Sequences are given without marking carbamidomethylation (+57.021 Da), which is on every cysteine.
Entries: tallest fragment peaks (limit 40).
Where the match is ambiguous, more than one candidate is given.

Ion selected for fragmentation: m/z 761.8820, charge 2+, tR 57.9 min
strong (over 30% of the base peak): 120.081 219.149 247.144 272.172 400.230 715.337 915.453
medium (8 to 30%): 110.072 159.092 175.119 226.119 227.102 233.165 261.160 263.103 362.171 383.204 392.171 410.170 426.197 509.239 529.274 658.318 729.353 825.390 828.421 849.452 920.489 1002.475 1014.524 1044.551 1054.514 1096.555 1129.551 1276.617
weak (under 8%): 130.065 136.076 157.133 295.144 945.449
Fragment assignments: y1 +R = 175.12; y4 +PAG = 400.23; y5 +E = 529.27; y6 +E = 658.32; y7 +G = 715.34; y8 +I = 828.42; y9 +S = 915.45; y10 +V = 1014.52; y11 +D = 1129.55; y12 +F = 1276.62; b2 +VF = 247.14; b4 +FD = 509.24; y4-NH3 = 383.20; a2 = 219.15; internal PAG = 226.12; internal EP = 227.10; internal FD = 263.10; internal FF = 295.14; internal FDV = 362.17; internal FFD = 410.17; immonium F = 120.08
Matches: {"VFFDVSIGEEPAGR": "99%"}
Calculated mass: 1521.7464 Da
Bond coverage: 10 of 13
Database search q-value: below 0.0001

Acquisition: Digestion enzyme: trypsin. The experiment used HCD for fragmentation.